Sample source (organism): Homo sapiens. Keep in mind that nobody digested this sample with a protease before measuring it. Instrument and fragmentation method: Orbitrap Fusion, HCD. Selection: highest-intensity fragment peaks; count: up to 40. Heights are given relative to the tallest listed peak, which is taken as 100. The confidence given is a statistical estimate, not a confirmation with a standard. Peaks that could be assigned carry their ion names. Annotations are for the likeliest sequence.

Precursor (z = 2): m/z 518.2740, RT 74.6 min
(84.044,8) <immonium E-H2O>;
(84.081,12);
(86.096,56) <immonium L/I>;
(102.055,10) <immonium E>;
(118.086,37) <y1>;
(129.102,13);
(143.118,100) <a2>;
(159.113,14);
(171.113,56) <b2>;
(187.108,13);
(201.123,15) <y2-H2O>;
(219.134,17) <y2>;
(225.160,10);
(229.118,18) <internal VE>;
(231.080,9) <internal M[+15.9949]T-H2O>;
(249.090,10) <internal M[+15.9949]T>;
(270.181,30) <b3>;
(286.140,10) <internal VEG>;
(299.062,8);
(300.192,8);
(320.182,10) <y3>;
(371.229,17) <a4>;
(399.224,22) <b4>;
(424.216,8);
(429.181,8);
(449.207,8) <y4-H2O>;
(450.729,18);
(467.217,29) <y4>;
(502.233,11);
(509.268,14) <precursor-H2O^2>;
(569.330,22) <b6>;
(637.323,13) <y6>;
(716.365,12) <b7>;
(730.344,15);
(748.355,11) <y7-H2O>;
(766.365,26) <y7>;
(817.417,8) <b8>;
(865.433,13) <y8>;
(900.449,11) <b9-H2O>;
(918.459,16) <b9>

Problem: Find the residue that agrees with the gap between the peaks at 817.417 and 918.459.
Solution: A gap of 101.042 fits threonine (T), residue mass 101.048.

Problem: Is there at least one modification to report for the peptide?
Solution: Yes, the peptide carries oxidation on M7.

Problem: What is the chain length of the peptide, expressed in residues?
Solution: 10 residues.

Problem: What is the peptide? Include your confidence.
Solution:
- GIVEGLM[+15.9949]TTV (prob. 99%)